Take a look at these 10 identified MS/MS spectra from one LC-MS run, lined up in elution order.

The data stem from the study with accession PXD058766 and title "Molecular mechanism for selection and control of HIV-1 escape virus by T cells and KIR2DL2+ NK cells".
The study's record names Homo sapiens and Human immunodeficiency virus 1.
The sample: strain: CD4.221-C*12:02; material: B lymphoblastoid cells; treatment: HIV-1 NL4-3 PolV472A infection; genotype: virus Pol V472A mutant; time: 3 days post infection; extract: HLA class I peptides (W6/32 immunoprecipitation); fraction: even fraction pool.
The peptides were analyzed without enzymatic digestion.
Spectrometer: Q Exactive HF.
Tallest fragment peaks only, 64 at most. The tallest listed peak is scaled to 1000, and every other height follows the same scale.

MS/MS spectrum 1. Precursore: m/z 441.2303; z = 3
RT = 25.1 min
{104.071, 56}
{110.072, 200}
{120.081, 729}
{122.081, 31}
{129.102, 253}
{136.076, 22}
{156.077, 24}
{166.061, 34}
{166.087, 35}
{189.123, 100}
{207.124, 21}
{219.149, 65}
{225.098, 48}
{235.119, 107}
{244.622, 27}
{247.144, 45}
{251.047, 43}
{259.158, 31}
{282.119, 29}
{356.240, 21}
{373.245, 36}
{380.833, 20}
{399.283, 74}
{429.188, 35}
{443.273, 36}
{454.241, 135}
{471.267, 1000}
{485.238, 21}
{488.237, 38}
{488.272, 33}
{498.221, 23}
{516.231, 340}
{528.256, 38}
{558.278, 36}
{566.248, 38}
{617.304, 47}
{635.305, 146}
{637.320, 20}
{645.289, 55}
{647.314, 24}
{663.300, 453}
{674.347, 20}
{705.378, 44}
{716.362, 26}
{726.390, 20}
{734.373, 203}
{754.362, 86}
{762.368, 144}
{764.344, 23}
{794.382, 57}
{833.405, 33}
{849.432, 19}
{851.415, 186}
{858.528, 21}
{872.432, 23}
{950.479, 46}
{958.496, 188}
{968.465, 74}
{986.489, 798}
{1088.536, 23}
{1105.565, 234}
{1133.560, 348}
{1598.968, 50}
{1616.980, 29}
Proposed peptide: KARDPHSGHFVA - near certain, 99%
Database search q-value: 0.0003
Taxon: Homo sapiens
Order taken from the database: K1-R3, S7-G8, V11-A12
Peaks accounted for: 110.072 -> Imm-H | 120.081 -> Imm-F | 189.123 -> y2 | 207.124 -> int PH-CO | 219.149 -> int FV-CO | 225.098 -> int HS | 235.119 -> int PH | 247.144 -> int FV | 282.119 -> int HSG | 356.240 -> b3 | 429.188 -> int SGHF | 443.273 -> a4 | 454.241 -> b4-NH3 | 471.267 -> b4 | 485.238 -> b9-NH3++ | 516.231 -> int PHSGH | 558.278 -> b10-H2O++ | 617.304 -> y6 | 663.300 -> int PHSGHF | 705.378 -> b6 | 754.362 -> y7 | 833.405 -> y8-H2O | 849.432 -> b8 | 851.415 -> y8 | 958.496 -> a9 | 986.489 -> b9 | 1105.565 -> a10 | 1133.560 -> b10

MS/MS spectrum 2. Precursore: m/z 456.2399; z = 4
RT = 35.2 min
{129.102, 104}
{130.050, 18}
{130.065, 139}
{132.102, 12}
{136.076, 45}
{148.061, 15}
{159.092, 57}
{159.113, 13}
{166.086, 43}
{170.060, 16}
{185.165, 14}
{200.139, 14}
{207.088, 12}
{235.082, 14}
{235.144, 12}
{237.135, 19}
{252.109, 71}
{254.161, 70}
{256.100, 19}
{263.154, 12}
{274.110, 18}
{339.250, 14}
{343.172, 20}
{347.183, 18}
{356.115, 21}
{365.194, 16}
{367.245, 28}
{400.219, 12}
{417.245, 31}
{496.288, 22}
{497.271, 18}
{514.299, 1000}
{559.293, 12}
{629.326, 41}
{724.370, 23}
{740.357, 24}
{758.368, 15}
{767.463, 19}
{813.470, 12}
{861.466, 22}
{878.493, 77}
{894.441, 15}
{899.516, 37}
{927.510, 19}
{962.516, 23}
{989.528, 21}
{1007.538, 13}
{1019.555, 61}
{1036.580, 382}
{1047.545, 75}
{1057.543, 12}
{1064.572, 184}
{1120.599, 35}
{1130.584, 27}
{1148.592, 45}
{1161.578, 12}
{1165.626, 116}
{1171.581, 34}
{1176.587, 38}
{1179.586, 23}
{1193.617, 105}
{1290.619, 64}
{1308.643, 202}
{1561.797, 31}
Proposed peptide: HNIKRTQWEDPRLE - near certain, 99%
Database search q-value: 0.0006
Taxon: Homo sapiens
Order taken from the database: H1-N2, K4-Q7
Peaks accounted for: 130.050 -> y1-H2O | 148.061 -> y1 | 159.092 -> Imm-W | 235.082 -> b2-NH3 | 252.109 -> b2 | 254.161 -> int PR | 347.183 -> b3-H2O | 365.194 -> b3 | 367.245 -> int PRL | 400.219 -> y3-NH3 | 417.245 -> y3 | 496.288 -> y4-H2O | 497.271 -> y4-NH3 | 514.299 -> y4 | 629.326 -> y5 | 740.357 -> y6-H2O | 758.368 -> y6 | 861.466 -> b7-NH3 | 878.493 -> b7 | 1036.580 -> a8 | 1047.545 -> b8-NH3 | 1064.572 -> b8 | 1165.626 -> a9 | 1176.587 -> b9-NH3 | 1193.617 -> b9 | 1308.643 -> b10 | 1561.797 -> b12

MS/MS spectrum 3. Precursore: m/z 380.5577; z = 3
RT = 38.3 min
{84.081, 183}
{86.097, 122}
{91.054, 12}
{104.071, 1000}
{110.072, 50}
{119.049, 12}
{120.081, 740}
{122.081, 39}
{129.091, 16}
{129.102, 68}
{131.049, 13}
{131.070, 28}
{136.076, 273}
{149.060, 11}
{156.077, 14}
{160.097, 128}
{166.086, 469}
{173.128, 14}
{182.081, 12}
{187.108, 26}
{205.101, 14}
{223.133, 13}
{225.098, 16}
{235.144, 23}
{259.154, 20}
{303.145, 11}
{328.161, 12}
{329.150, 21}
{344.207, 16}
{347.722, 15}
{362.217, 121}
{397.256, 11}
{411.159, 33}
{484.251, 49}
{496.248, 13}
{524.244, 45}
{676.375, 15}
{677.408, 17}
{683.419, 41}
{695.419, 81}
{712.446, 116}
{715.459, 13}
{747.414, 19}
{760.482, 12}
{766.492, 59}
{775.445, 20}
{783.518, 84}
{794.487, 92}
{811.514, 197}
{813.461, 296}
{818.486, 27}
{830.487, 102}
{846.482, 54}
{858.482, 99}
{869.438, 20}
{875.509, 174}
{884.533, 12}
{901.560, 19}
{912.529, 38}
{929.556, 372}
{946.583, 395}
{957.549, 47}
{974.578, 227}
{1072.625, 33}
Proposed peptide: KARKLDVYF - very likely, 90%
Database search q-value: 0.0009
Taxon: Homo sapiens
Order taken from the database: K1-D6
Peaks accounted for: 84.081 -> Imm-K-NH3 | 86.097 -> Imm-L/I | 120.081 -> Imm-F | 136.076 -> Imm-Y | 166.086 -> y1 | 329.150 -> y2 | 347.722 -> b6-H2O++ | 397.256 -> b7-H2O++ | 695.419 -> b6-NH3 | 712.446 -> b6 | 783.518 -> a7 | 794.487 -> b7-NH3 | 811.514 -> b7 | 946.583 -> a8 | 957.549 -> b8-NH3 | 974.578 -> b8

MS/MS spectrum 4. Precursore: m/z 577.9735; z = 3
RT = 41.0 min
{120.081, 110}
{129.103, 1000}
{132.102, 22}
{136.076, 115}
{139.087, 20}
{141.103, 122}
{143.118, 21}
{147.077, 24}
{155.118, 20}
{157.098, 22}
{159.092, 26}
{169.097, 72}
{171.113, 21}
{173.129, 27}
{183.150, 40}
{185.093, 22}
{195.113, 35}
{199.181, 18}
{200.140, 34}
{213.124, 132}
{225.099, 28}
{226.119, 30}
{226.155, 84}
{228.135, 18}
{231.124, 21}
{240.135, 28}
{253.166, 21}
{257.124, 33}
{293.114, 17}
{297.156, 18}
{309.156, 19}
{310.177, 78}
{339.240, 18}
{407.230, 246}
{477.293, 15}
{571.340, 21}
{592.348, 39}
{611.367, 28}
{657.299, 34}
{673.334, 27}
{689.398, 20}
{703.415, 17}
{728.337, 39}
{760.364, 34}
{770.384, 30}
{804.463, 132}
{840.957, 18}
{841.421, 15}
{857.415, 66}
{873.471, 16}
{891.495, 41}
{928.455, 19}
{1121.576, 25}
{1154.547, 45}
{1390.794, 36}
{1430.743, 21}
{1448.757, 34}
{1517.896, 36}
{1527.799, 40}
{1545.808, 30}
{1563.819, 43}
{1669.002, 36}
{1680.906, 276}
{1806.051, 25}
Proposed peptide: APSTYAHLSPAKTPPPP - very likely, 90%
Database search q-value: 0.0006
Taxon: Homo sapiens
Order taken from the database: A1-P2, S3-H7, P10-T13
Peaks accounted for: 136.076 -> Imm-Y | 141.103 -> a2 | 169.097 -> b2 | 195.113 -> y2-H2O | 213.124 -> y2 | 228.135 -> a3 | 310.177 -> y3 | 407.230 -> y4 | 592.348 -> int PAKTPP | 657.299 -> int PSTYAH | 689.398 -> y7-H2O | 728.337 -> b7 | 804.463 -> y8 | 841.421 -> b8 | 891.495 -> y9 | 928.455 -> b9 | 1545.808 -> y15-H2O | 1563.819 -> y15

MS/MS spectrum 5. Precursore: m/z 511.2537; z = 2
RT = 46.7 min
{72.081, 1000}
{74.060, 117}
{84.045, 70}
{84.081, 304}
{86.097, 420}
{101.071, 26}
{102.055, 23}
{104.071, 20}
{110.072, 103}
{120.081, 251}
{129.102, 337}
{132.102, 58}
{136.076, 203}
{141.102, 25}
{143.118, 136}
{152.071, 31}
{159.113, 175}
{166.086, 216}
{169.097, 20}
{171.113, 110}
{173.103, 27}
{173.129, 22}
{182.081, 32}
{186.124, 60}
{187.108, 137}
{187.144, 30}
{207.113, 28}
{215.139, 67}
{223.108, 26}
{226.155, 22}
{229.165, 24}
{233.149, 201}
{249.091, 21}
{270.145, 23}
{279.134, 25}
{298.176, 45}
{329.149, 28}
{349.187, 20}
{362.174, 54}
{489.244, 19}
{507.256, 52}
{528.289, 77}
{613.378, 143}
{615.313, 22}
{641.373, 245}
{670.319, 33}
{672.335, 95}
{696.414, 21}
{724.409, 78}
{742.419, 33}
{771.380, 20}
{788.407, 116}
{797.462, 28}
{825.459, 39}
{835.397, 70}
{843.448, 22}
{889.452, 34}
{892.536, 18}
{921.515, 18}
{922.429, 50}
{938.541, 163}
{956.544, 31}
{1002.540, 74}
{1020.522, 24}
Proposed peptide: VSYGKGTYF - near certain, 99%
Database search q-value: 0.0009
Taxon: Homo sapiens
Order taken from the database: K5-T7
Peaks accounted for: 72.081 -> Imm-V | 74.060 -> Imm-T | 84.081 -> Imm-K-NH3 | 120.081 -> Imm-F | 136.076 -> Imm-Y | 159.113 -> a2 | 166.086 -> y1 | 169.097 -> b2-H2O | 187.108 -> b2 | 329.149 -> y2 | 349.187 -> int YGK | 615.313 -> y5 | 672.335 -> y6 | 835.397 -> y7 | 922.429 -> y8
Probably mixed in: VARSNIM[Oxidation]TL/2 at m/z 510.78, with 132.102 -> y1 | 171.113 -> b2 | 233.149 -> y2 | 528.289 -> b5 | 641.373 -> b6 | 788.407 -> b7 | 889.452 -> b8

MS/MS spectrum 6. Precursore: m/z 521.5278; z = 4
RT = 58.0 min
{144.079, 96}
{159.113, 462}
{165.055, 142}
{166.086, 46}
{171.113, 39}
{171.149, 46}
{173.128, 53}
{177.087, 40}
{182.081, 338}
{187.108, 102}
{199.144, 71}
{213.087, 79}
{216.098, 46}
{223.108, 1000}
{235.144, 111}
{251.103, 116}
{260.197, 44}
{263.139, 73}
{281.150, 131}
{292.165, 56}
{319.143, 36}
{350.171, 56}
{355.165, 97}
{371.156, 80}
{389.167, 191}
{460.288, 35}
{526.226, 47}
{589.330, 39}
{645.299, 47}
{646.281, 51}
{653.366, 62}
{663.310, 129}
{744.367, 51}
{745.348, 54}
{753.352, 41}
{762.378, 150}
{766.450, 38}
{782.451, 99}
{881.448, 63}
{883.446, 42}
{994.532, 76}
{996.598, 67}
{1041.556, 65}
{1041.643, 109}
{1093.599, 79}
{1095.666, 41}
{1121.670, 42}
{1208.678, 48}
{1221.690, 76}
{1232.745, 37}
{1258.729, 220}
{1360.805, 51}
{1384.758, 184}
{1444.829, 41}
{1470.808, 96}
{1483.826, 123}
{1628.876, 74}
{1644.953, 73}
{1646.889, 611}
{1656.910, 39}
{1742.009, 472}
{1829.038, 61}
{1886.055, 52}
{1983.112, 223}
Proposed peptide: SYSVYVYKVLKQVHPDTG - near certain, 99%
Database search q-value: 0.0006
Order taken from the database: S1-Y2, S3-V4, Q12-V13, P15-D16, T17-G18
Peaks accounted for: 177.087 -> y2 | 223.108 -> a2 | 251.103 -> b2 | 350.171 -> int YSV | 371.156 -> y4-H2O | 389.167 -> y4 | 526.226 -> y5 | 753.352 -> y7 | 881.448 -> y8 | 994.532 -> y9 | 1093.599 -> y10 | 1221.690 -> y11 | 1384.758 -> y12 | 1483.826 -> y13 | 1628.876 -> y14-H2O | 1646.889 -> y14

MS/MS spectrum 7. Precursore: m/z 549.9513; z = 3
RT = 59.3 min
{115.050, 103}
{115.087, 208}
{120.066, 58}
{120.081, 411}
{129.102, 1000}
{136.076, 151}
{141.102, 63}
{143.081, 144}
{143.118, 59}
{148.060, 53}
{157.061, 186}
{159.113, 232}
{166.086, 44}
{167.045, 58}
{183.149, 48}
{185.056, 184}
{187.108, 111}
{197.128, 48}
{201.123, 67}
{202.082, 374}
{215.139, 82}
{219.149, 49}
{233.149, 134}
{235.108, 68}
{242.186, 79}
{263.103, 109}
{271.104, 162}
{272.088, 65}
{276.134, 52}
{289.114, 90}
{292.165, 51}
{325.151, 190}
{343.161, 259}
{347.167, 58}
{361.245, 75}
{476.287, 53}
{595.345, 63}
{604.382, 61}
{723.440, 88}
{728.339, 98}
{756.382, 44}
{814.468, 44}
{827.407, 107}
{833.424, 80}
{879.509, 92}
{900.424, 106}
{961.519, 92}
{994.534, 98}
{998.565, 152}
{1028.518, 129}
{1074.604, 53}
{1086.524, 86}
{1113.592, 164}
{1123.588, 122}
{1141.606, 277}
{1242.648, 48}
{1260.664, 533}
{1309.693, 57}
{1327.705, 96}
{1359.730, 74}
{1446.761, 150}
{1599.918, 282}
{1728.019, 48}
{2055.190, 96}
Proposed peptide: SNSVFDFQKAYKLT - near certain, 99%
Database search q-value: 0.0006
Taxon: Homo sapiens
Order taken from the database: S1-N2, F7-Q8, A10-Y11
Peaks accounted for: 120.066 -> y1 | 120.081 -> Imm-F | 136.076 -> Imm-Y | 185.056 -> b2-NH3 | 202.082 -> b2 | 215.139 -> y2-H2O | 233.149 -> y2 | 271.104 -> b3-H2O | 272.088 -> b3-NH3 | 289.114 -> b3 | 361.245 -> y3 | 476.287 -> int AYKL | 595.345 -> y5 | 723.440 -> y6 | 756.382 -> b13-NH3++ | 998.565 -> y8 | 1113.592 -> y9 | 1242.648 -> y10-H2O | 1260.664 -> y10 | 1359.730 -> y11 | 1446.761 -> y12

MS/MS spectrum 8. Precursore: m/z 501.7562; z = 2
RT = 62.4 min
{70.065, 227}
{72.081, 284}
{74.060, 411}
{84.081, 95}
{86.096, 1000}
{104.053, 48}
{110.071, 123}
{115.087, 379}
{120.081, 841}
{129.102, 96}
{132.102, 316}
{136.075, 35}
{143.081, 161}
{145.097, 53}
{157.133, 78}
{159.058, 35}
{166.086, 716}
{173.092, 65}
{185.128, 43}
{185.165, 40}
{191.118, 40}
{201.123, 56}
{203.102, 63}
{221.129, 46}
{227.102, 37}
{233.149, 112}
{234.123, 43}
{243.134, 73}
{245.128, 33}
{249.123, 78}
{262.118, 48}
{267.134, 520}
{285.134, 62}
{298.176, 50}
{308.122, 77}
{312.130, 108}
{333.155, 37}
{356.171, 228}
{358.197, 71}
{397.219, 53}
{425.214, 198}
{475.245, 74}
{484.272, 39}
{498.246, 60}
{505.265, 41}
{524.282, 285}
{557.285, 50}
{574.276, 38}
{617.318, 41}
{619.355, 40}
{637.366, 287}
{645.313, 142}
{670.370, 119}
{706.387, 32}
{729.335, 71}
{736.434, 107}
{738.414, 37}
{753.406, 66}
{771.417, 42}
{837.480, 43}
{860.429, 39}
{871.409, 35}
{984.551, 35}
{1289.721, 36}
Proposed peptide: AAFAHFPEL - near certain, 99%
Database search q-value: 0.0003
Taxon: Homo sapiens
Order taken from the database: F3-H5, P7-E8
Peaks accounted for: 70.065 -> Imm-P | 86.096 -> Imm-L/I | 110.071 -> Imm-H | 115.087 -> a2 | 120.081 -> Imm-F | 132.102 -> y1 | 143.081 -> b2 | 243.134 -> y2-H2O | 356.171 -> int FAH | 358.197 -> y3 | 498.246 -> b5 | 505.265 -> y4 | 617.318 -> a6 | 645.313 -> b6 | 860.429 -> y7 | 871.409 -> b8

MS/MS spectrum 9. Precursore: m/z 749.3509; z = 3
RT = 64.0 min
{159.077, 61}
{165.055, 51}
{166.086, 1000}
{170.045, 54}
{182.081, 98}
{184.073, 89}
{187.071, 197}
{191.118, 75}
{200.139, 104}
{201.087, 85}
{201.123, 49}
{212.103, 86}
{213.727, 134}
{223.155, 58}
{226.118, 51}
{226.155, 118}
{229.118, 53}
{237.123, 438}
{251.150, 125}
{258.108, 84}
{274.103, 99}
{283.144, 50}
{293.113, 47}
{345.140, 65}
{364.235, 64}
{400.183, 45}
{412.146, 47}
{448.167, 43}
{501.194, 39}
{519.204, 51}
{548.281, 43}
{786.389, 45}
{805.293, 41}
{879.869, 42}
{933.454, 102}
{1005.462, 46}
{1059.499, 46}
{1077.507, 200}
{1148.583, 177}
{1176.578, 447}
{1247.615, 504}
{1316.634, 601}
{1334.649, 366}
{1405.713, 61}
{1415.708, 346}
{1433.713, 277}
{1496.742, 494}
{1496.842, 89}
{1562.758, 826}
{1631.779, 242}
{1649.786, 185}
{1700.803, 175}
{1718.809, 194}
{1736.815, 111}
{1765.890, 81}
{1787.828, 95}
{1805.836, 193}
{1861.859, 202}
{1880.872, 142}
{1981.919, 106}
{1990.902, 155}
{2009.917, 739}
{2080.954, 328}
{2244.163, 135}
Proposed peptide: YDLRHTFSGVASVESSSGEAF - near certain, 99%
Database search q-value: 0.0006
Taxon: Bos taurus
Order taken from the database: Y1-R4, H5-T6, S8-G9, S17-G18
Peaks accounted for: 159.077 -> int AS | 166.086 -> y1 | 187.071 -> int GE | 201.087 -> int EA | 201.123 -> int DL-CO | 229.118 -> int DL | 237.123 -> y2 | 258.108 -> int GEA | 274.103 -> int SGE | 345.140 -> int SGEA | 548.281 -> b4 | 786.389 -> b6 | 933.454 -> b7 | 1005.462 -> b19++ | 1059.499 -> b9-H2O | 1077.507 -> b9 | 1148.583 -> a10 | 1176.578 -> b10 | 1247.615 -> b11 | 1316.634 -> b12-H2O | 1334.649 -> b12 | 1405.713 -> a13 | 1415.708 -> b13-H2O | 1433.713 -> b13 | 1562.758 -> b14 | 1631.779 -> b15-H2O | 1649.786 -> b15 | 1718.809 -> b16-H2O | 1736.815 -> b16 | 1805.836 -> b17-H2O | 1880.872 -> b18 | 1981.919 -> a19 | 2009.917 -> b19 | 2080.954 -> b20

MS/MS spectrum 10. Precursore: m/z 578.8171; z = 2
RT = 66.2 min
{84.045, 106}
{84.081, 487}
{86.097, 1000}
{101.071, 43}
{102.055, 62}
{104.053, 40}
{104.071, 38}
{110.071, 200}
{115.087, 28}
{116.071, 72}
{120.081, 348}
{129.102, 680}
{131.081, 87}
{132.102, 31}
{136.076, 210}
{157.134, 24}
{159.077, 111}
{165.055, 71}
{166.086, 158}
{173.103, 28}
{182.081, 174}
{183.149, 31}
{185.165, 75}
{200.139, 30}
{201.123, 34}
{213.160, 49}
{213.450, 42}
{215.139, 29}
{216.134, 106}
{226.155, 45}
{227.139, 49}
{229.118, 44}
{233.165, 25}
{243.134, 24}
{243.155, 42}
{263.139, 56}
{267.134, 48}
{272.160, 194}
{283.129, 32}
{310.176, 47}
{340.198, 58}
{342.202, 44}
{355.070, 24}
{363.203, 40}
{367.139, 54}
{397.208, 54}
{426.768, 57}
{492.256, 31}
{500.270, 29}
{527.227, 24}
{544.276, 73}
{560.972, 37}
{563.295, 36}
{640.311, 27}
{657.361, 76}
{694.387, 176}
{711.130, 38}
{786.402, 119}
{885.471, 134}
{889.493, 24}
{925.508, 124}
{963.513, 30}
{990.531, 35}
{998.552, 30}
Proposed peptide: SAIVEIFSKY - near certain, 99%
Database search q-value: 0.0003
Taxon: Homo sapiens
Order taken from the database: S1-A2
Peaks accounted for: 84.045 -> Imm-E-H2O | 84.081 -> Imm-K-NH3 | 86.097 -> Imm-L/I | 102.055 -> Imm-E | 120.081 -> Imm-F | 131.081 -> a2 | 136.076 -> Imm-Y | 159.077 -> b2 | 182.081 -> y1 | 185.165 -> int IV-CO | 201.123 -> int VE-CO | 213.160 -> int IV | 215.139 -> int EI-CO | 216.134 -> int SK | 229.118 -> int VE | 243.134 -> int EI | 272.160 -> b3 | 310.176 -> y2 | 342.202 -> int IVE | 363.203 -> int FSK | 397.208 -> y3 | 500.270 -> b5 | 544.276 -> y4 | 657.361 -> y5 | 786.402 -> y6 | 885.471 -> y7 | 998.552 -> y8